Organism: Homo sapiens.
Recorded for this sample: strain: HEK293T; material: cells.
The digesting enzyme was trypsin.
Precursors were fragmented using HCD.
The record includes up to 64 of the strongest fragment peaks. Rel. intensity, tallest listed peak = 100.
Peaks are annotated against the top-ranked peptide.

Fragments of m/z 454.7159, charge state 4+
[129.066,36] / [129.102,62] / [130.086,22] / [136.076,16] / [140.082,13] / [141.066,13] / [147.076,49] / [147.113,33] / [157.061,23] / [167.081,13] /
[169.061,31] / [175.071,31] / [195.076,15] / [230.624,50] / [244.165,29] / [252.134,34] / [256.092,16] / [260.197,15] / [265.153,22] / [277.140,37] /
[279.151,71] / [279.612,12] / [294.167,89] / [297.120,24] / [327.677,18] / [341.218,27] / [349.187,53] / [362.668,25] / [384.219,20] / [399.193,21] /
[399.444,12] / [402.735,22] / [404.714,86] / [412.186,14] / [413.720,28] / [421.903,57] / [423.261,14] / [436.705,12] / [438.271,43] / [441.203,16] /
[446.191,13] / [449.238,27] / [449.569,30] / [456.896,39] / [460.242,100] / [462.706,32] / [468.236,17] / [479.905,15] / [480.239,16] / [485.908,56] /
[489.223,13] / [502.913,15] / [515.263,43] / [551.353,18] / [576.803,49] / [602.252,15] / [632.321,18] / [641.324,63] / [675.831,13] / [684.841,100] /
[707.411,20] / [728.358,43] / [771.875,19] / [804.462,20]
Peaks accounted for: 129.102 y1-H2O, 130.086 y1-NH3, 136.076 imm(Y), 147.113 y1, 169.061 b2-H2O, 256.092 b3-H2O, 260.197 y2, 384.219 y6²⁺, 423.261 y3, 456.896 y12³⁺, 485.908 y13³⁺, 551.353 y4, 576.803 y10²⁺, 632.321 y11-H2O²⁺, 641.324 y11²⁺, 675.831 y12-H2O²⁺, 684.841 y12²⁺, 728.358 y13²⁺, 771.875 y14²⁺
Matches: {"EGSSSSEGRGDTDKYLK": "almost certain, 99%"}
Molecular formula: C73H118N22O32; Mass error: +3.4 ppm; Share of listed intensity explained: 32%; Cleavages seen: 10 of 16; Protein match: Splicing factor, arginine/serine-rich 19 (SCAF1, Q9H7N4); Position in protein: 1193-1209; Taxon: Homo sapiens; Measured neutral mass: 1814.834 Da; Stretches of unproven order: E1-S3, G8-D11, T12-D13